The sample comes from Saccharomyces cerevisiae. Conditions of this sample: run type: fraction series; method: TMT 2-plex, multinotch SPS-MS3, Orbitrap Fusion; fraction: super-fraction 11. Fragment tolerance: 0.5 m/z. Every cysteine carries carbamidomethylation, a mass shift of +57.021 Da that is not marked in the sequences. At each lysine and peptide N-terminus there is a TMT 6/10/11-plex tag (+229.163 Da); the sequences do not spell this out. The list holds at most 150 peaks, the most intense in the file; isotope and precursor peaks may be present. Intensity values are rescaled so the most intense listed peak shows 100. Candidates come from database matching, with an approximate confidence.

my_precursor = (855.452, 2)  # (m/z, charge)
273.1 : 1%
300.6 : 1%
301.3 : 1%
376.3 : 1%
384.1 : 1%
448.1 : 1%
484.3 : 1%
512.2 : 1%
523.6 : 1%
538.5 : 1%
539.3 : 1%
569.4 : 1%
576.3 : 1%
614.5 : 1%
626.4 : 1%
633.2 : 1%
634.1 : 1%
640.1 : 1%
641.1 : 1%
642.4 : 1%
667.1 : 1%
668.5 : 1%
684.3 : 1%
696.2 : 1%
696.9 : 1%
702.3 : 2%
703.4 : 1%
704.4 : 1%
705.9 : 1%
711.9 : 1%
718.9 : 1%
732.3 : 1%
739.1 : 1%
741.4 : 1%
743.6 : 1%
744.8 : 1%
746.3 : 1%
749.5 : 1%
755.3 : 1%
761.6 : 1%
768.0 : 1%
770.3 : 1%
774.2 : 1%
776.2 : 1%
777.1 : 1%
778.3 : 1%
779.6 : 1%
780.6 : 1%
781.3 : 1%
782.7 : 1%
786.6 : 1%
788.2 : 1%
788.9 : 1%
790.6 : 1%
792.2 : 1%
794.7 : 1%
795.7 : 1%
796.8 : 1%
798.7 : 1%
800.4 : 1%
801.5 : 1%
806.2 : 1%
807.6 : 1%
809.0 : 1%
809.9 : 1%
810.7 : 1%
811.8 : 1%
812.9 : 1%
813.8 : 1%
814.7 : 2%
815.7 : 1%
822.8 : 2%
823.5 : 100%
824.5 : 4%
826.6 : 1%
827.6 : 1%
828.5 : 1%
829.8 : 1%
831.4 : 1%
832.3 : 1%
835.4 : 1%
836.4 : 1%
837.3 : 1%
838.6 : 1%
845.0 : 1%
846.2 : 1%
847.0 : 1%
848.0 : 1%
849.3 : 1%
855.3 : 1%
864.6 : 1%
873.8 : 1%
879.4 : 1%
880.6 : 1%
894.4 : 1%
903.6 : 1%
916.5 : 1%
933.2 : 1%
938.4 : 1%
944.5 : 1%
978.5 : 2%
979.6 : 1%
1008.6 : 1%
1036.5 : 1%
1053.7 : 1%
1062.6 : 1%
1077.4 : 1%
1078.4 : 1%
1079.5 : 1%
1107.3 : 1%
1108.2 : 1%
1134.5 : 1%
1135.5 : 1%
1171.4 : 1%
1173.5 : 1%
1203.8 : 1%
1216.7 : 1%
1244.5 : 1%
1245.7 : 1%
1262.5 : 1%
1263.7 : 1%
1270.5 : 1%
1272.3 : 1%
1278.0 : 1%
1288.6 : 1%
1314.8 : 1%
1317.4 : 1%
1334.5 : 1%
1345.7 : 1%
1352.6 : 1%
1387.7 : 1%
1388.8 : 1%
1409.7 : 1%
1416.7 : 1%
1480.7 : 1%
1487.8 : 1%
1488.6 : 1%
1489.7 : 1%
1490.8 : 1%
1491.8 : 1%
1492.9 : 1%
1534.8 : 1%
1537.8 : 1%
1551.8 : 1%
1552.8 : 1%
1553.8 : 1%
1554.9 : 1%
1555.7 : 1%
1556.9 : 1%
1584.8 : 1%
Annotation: no assignments
ID: unidentified